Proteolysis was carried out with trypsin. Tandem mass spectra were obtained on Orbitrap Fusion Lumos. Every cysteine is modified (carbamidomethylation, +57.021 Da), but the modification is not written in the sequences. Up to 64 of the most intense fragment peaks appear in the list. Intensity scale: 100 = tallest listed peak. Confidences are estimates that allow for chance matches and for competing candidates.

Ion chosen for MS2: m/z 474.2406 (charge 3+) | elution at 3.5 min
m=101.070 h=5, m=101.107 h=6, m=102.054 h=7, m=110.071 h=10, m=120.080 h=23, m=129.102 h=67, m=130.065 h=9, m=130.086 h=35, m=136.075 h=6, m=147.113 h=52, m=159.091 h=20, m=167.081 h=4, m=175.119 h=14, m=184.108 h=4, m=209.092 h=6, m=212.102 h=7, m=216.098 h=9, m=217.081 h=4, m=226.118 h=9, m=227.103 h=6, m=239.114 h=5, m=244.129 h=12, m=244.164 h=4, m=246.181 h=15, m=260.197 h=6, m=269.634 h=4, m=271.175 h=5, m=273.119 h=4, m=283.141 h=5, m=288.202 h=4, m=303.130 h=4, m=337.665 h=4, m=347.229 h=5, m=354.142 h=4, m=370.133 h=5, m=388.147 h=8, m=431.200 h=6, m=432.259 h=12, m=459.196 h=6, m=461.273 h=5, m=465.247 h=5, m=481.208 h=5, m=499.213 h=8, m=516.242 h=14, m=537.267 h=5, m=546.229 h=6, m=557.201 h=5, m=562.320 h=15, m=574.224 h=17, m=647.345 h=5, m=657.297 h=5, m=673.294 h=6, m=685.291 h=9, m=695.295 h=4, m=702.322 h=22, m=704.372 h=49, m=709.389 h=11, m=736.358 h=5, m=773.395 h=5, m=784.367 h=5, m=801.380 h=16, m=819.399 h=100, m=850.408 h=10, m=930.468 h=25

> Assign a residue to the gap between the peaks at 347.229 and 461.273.
Observed 114.044, residue mass 114.043, matched to asparagine (N).

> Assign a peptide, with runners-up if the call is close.
KTHSEEFTNSLK (99%)

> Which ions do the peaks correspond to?
a(1) at 101.107, imm(E) at 102.054, imm(H) at 110.071, imm(F) at 120.080, y(1)-H2O at 129.102, y(1)-NH3 at 130.086, y(1) at 147.113, b(3)^2 at 184.108, y(2) at 260.197, b(5)-H2O^2 at 283.141, int TNS at 303.130, y(3) at 347.229, int HSE at 354.142, y(4) at 461.273, y(5) at 562.320, b(6)-NH3 at 695.295, y(6) at 709.389

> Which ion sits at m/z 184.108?
Assignment for m/z 184.108: b(3)^2, i.e. the first 3 residues (KTH), charge 2+.

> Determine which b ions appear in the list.
b3.

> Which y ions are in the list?
y1, y2, y3, y4, y5 and y6.

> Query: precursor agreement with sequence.
m/z calculated: 474.2404. Resulting error: +0.4 ppm.